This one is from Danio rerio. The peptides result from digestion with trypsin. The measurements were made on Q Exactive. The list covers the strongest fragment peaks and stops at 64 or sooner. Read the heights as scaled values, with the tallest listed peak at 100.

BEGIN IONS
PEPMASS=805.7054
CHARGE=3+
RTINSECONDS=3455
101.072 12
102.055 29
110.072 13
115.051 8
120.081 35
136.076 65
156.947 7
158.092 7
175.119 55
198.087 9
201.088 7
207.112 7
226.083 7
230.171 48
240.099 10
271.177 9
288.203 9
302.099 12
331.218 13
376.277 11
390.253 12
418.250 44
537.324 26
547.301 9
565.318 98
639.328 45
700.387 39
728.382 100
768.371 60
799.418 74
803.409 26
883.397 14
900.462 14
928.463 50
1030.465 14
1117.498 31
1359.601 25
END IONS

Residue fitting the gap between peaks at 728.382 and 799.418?
gap=71.036; residue=alanine (A); residue mass=71.037

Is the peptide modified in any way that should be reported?
Yes, this peptide carries a TMT 6/10/11-plex tag on the N-terminus.

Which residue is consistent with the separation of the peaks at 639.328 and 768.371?
It works out to 129.043, which fits glutamate (E) (residue mass 129.043).

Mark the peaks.
immonium Q	101.072
immonium E	102.055
internal GG	115.051
immonium F	120.081
immonium Y	136.076
y1-NH3	158.092
y1	175.119
internal AE	201.088
cleaved tag	230.171
y2-NH3	271.177
y2	288.203
internal DEG	302.099
b1	331.218
a2	390.253
b2	418.250
a3	537.324
b3	565.318
y5	639.328
a4	700.387
b4	728.382
y6	768.371
b5	799.418
y7	883.397
a6	900.462
b6	928.463
y8	1030.465
y9	1117.498
y12	1359.601

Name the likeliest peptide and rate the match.
(tmt)-TSFYAEQGGQSFDEGYMLR
Estimated confidence: secure, 99%
Runners-up: n/a